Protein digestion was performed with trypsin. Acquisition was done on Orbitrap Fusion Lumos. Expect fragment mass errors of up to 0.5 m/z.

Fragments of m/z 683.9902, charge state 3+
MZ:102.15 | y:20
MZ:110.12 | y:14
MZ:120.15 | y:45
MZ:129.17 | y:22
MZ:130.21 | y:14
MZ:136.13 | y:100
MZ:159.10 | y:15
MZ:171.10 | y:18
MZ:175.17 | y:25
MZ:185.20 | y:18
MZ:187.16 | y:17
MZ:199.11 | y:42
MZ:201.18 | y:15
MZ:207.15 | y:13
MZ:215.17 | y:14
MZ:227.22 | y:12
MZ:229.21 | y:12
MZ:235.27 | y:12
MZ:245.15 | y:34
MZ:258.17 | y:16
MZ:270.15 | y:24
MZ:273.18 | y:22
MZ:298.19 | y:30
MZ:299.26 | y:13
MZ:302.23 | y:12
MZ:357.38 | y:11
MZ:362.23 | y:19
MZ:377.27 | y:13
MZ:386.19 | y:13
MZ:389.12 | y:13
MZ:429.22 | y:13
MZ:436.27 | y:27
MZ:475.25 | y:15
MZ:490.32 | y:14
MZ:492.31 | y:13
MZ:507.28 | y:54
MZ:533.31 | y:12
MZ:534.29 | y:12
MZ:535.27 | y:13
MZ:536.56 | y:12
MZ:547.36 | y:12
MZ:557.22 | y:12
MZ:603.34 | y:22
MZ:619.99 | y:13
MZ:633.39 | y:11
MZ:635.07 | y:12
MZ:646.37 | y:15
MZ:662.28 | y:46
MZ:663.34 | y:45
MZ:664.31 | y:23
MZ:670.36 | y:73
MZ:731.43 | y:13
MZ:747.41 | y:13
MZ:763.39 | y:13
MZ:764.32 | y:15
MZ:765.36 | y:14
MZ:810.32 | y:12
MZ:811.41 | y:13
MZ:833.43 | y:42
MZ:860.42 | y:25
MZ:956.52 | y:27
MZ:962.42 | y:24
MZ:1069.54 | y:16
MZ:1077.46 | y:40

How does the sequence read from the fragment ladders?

The neutral mass calculated from the precursor m/z 683.9902 and charge 3+ is 2048.949 Da.

y fragments, read from the C-terminus, starting with one water and one proton (19.018):
y1 175.17: +156.15 = R
y3 436.27: +261.10 = a gap (could be C(+57.02) + T, or F + N, or M(+15.99) + N, in either order)
y4 507.28: +71.01 = A
y5 670.36: +163.08 = Y
y6 833.43: +163.07 = Y
y7 962.42: +128.99 = E
y8 1077.46: +115.04 = D
Difference between MH+ and the last y ion: 972.50 = an unresolved gap

b ladder (N-terminus first), start = proton (1.007):
b2 215.17: +214.16 = a gap (could be D + V, or L/I + T, in either order)
b3 362.23: +147.06 = perhaps F, or M(+15.99)
b4 475.25: +113.02 = L/I
b5 603.34: +128.09 = K/Q
b6 731.43: +128.09 = K/Q
b7 860.42: +128.99 = E

Across the two ladders, b 860.42 to the complement of y 1077.46: 113.08 = L/I

Combined: [214.16][147.06]L(K/Q)(K/Q)ELDEYYA[261.10]R. These steps give only the mass of each gap. Mass does not tell L from I, so L stands for either.

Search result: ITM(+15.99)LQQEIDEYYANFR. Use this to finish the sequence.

214.16: IT, 214.132 by calculation
147.06: M(+15.99), 147.035 by calculation
261.10: NF, 261.111 by calculation
The whole peptide comes to 2048.951 Da, against 2048.949 measured.

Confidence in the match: 0.99
Matched peaks:
120.15,imm. F
136.13,imm. Y
175.17,y1+
187.16,a2+
215.17,b2+
362.23,b3+
436.27,y3+
475.25,b4+
507.28,y4+
603.34,b5+
670.36,y5+
731.43,b6+
763.39,b12-H2O++
833.43,y6+
860.42,b7+
962.42,y7+
1077.46,y8+